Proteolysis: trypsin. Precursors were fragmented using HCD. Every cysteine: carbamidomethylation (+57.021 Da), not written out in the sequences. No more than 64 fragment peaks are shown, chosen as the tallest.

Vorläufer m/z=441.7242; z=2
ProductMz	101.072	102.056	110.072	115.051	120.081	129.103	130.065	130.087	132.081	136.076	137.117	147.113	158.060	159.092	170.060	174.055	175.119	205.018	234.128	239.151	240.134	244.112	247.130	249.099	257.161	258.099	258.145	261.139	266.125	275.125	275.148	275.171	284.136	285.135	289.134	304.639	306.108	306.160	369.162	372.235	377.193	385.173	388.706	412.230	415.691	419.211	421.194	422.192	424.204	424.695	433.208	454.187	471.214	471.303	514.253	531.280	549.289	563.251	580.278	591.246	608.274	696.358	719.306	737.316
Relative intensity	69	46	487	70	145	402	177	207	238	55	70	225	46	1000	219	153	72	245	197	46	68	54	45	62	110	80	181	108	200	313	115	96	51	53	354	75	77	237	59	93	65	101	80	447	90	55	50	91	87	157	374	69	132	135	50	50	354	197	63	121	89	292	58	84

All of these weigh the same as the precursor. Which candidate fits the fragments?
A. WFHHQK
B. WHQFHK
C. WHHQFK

WFHHQK, choice A. Looking at matched b and y ions, we get 9 for A, 2 for B and 2 for C.

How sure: 99%
Peak annotations: y1 +K 147.113, y2 +Q 275.171, y3 +H 412.230, y4 +H 549.289, y4 2+ 275.148, y5 +F 696.358, b3 +WFH 471.214, b4 +H 608.274, b4 2+ 304.639, y1-H2O 129.103, y1-NH3 130.087, y2-H2O 257.161, y2-NH3 258.145, y4-H2O 531.280, b5-NH3 719.306, a2 306.160, a4 580.278, precursor-NH3 2+ 433.208, int HH-CO 247.130, int HQ 266.125, int HH 275.125, int FH 285.135, int FHH 422.192, immonium Q 101.072, immonium H 110.072, immonium F 120.081, immonium W 159.092